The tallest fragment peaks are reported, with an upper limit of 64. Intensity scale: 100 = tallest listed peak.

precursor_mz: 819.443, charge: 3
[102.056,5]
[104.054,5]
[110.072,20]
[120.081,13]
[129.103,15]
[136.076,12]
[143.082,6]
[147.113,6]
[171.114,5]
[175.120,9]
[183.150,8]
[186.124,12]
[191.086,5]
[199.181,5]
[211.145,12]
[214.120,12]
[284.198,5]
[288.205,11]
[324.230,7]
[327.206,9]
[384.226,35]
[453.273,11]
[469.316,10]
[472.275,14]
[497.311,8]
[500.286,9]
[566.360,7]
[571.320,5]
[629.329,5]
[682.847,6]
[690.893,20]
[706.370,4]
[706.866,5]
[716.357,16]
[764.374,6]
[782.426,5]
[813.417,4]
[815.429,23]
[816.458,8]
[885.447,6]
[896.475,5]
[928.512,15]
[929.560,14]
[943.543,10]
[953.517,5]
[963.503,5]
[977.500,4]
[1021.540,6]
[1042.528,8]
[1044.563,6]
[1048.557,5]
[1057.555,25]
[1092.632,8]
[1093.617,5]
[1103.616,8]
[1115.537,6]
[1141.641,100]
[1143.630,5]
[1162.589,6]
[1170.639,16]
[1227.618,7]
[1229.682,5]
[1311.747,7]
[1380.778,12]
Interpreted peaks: 147.113 is y1+, 929.560 is y8+, 1092.632 is y9+, 1229.682 is y10+, 1021.540 is y17++, 171.114 is b2+, 284.198 is b3+, 1227.618 is b11+, 682.847 is b12++, 764.374 is b13++, 1042.528 is b18++, 129.103 is y1-H2O+, 102.056 is imm. E, 104.054 is imm. M, 110.072 is imm. H, 120.081 is imm. F, 136.076 is imm. Y
Proposed peptide: IGIMHQEFSLAHYLTVNELLK
Confidence: 90%
Chemical formula: C113H178N28O31S
Bonds covered: 8 of 20
Observed mass: 2455.307 Da
Residues whose order the peaks leave open: I1-G2, H5-A11, L14-E18

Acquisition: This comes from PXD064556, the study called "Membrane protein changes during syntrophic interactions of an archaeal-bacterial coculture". Species listed for the study: Nitratidesulfovibrio vulgaris str. Hildenborough and Methanococcus maripaludis S2. Conditions of this sample: material: whole cells; medium: CCMA medium, anaerobic, 37 °C; time: stationary phase. Protease for the digest: trypsin. Tandem mass spectra were obtained on Orbitrap Exploris 480 by means of HCD fragmentation.